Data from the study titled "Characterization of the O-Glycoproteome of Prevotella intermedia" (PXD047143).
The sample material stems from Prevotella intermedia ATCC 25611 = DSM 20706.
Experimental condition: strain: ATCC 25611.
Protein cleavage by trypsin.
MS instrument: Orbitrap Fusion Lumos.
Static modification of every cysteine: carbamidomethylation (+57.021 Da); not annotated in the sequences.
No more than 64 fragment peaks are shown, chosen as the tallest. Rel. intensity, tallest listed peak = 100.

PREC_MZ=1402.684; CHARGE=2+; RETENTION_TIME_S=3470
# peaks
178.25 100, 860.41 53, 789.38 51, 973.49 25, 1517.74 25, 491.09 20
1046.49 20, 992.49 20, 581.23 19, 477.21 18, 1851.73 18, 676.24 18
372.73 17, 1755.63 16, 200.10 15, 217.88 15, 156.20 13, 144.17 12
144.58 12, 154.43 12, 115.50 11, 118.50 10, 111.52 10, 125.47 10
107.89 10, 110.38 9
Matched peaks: b(2) = 200.10 | b(4) = 477.21 | y(7) = 789.38 | y(8) = 860.41 | y(9) = 973.49 | b(10) = 1046.49 | y(14) = 1517.74
Best candidate: AQNYAEAANLLQSTLDQLAGNDEK[+27.9949]AK
Posterior probability: 0.35
Close rivals: other - 0.65